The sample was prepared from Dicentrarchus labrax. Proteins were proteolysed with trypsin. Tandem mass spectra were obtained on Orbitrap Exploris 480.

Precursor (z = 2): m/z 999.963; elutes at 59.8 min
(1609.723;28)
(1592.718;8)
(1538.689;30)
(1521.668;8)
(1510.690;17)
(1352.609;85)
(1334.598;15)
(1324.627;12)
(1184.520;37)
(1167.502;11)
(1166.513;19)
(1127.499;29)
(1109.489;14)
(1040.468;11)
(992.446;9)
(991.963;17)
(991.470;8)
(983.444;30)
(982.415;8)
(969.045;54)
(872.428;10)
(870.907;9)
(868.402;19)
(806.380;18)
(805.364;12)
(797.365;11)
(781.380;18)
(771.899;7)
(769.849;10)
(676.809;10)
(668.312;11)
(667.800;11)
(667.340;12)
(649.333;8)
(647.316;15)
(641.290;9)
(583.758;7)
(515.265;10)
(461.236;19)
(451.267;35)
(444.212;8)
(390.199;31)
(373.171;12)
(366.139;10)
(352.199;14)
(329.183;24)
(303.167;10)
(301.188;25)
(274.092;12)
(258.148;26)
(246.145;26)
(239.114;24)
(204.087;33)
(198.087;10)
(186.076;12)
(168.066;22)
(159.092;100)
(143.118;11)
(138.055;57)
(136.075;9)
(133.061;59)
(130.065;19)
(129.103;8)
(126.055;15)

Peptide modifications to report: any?
No, nothing to report.

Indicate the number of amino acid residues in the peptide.
It contains 20 residues.

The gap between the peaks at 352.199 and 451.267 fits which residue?
Measured gap 99.068 versus residue mass 99.068: a match to valine (V).

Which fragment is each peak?
133.061 y1 +N | 246.145 y2 +L | 303.167 y3 +G | 390.199 y4 +S | 461.236 y5 +A | 647.316 y6 +W | 872.428 y9 +GPA | 239.114 b2 +HT | 352.199 b3 +I | 451.267 b4 +V | 667.340 b6 +SE | 781.380 b7 +N | 983.444 b9 +SD | 1040.468 b10 +G | 1127.499 b11 +S | 1184.520 b12 +G | 641.290 b13 2+ +P | 1352.609 b14 +A | 676.809 b14 2+ | 1538.689 b15 +W | 769.849 b15 2+ | 1609.723 b16 +A | 805.364 b16 2+ | 373.171 y4-NH3 | 444.212 y5-NH3 | 649.333 b6-H2O | 1109.489 b11-H2O | 1166.513 b12-H2O | 1167.502 b12-NH3 | 583.758 b12-H2O 2+ | 1334.598 b14-H2O | 667.800 b14-H2O 2+ | 1521.668 b15-NH3 | 1510.690 a15 | 258.148 int(SGL) | 329.183 int(ASGL) | 159.092 immonium W

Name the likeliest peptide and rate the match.
1. HTIVSENSDGSGPAWASGLN	almost certain

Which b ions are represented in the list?
b2, b3, b4, b6, b7, b9, b10, b11, b12, b13, b14, b15 and b16.

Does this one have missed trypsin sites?
The peptide contains none.

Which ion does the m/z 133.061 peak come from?
Ion y1 is the peak at m/z 133.061: the last residue (N), charge 1+.